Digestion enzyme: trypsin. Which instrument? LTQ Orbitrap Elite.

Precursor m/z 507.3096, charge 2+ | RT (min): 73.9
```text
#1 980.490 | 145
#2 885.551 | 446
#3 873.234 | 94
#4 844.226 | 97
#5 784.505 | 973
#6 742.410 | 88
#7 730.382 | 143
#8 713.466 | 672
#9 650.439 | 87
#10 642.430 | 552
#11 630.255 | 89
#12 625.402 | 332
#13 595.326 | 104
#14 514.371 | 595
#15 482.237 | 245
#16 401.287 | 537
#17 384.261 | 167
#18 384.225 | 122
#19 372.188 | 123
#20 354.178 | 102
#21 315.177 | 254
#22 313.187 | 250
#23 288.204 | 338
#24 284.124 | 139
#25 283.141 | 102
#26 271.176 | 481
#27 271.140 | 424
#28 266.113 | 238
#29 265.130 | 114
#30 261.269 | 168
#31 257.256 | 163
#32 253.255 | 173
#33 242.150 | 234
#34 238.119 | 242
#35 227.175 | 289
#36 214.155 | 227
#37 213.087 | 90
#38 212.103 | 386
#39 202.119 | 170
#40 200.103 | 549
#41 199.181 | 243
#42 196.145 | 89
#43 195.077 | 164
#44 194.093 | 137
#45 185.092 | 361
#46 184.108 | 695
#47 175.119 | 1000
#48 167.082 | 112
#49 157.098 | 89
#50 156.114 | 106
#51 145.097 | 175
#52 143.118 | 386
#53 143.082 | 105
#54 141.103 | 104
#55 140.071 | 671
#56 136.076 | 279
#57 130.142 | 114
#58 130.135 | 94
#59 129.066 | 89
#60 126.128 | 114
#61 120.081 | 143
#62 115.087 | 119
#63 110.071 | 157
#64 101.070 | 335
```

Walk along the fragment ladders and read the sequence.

The precursor appears at m/z 507.3096 with charge 2+; its neutral mass is 1012.605 Da.

From a start of water plus a proton (19.018), the y ions read from the C-terminal end:
y1 175.119: +156.101 = R
y2 288.204: +113.085 = L/I
y3 401.287: +113.083 = L/I
y4 514.371: +113.084 = L/I
y5 642.430: +128.059 = Q
y6 713.466: +71.036 = A
y7 784.505: +71.039 = A
y8 885.551: +101.046 = T
From the last y ion up to MH+: 128.06 = Q

Calculated mass 1012.603 Da; matched peptide QTAAQIILR. Telling L from I takes more than these masses.

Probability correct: 99%
Annotated peaks: 101.070: a1, 115.087: internal-AA-CO, 143.082: internal-AA, 175.119: y1, 199.181: internal-II-CO, 200.103: internal-AQ, 202.119: a2, 212.103: b2-H2O, 213.087: b2-NH3, 214.155: internal-QI-CO, 227.175: internal-II, 242.150: internal-QI, 271.140: internal-AAQ, 271.176: y2-NH3, 283.141: b3-H2O, 284.124: b3-NH3, 288.204: y2, 313.187: internal-AQI, 354.178: b4-H2O, 372.188: b4, 384.225: internal-AAQI, 384.261: y3-NH3, 401.287: y3, 482.237: b5-H2O, 514.371: y4, 595.326: b6-H2O, 625.402: y5-NH3, 642.430: y5, 713.466: y6, 784.505: y7, 885.551: y8